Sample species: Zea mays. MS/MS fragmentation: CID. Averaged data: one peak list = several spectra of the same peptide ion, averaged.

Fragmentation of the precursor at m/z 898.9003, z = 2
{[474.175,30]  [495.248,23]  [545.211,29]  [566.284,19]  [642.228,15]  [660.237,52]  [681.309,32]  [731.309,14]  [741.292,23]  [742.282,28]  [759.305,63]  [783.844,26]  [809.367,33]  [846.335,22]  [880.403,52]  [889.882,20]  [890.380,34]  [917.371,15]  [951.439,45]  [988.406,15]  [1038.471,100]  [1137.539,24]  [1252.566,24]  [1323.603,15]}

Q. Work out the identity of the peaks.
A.
ion	m/z
y4+	495.25
y5+ +A	566.28
y6+ +D	681.31
y7+ +Q	809.37
y8+ +A	880.40
y9+ +A	951.44
y10+ +S	1038.47
y11+ +V	1137.54
y12+ +D	1252.57
y13+ +A	1323.60
y15++ +NE	783.84
b4+	474.18
b5+ +A	545.21
b6+ +D	660.24
b7+ +V	759.31
b8+ +S	846.34
b9+ +A	917.37
b10+ +A	988.41
b6-H2O+	642.23
b7-H2O+	741.29
b7-NH3+	742.28
a7+	731.31
parent-H2O++	889.88
parent-NH3++	890.38

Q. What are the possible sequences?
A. TENEADVSAAQDAGYQK
Certainty: 0.99

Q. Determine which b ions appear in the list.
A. b4, b5, b6, b7, b8, b9 and b10.

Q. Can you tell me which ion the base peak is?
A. Identity of m/z 1038.471: y10+ - the last 10 residues (SAAQDAGYQK), charge 1+.

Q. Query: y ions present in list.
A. y4, y5, y6, y7, y8, y9, y10, y11, y12, y13 and y15.

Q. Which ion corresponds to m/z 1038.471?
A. The m/z 1038.471 peak is y10+, meaning the last 10 residues (SAAQDAGYQK), charge 1+.